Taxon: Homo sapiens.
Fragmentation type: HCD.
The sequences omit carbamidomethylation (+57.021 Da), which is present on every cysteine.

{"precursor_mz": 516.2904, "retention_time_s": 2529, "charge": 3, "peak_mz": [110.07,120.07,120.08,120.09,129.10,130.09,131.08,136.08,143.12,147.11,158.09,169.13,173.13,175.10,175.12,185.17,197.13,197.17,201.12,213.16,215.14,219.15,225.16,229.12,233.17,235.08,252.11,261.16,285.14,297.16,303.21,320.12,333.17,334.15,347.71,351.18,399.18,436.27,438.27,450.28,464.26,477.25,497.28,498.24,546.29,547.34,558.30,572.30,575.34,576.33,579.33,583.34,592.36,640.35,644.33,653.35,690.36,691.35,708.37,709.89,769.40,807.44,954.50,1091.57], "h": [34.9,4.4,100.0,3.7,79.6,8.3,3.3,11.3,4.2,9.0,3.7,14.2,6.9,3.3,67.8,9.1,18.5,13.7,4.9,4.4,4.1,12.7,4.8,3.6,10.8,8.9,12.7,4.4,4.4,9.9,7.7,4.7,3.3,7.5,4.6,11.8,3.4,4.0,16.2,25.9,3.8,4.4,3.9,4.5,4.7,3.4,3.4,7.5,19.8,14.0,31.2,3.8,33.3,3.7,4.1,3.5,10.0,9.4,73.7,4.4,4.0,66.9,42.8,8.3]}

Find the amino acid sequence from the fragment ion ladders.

At charge 3+, a precursor m/z of 516.2904 gives a neutral mass of 1545.849 Da.

y series, read from the C-terminus, beginning at water plus a proton (19.018):
y1 175.12: +156.10 = R
y2 303.21: +128.09 = K
y3 450.28: +147.07 = F
y4 579.33: +129.05 = E
y5 708.37: +129.04 = E
y6 807.44: +99.07 = V
y7 954.50: +147.06 = F
y8 1091.57: +137.07 = H
From the last y ion to the whole peptide (MH+): 455.29 = a gap that this step does not resolve

Together the steps give (455.29 Da)HFVEEFKR, with each open stretch written as its mass.

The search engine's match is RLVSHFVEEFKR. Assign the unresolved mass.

RLVS accounts for the 455.29 gap (calc. 455.286).
Its calculated mass is 1545.842 Da, and the precursor gives 1545.849.

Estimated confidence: 99%
Explained peaks:
175.12,y1
303.21,y2
450.28,y3
579.33,y4
708.37,y5
807.44,y6
954.50,y7
1091.57,y8
546.29,y8 2+
158.09,y1-NH3
690.36,y5-H2O
691.35,y5-NH3
576.33,b5-NH3
185.17,internal LV-CO
201.12,internal VE-CO
213.16,internal LV
229.12,internal VE
285.14,internal HF
110.07,imm. H
120.08,imm. F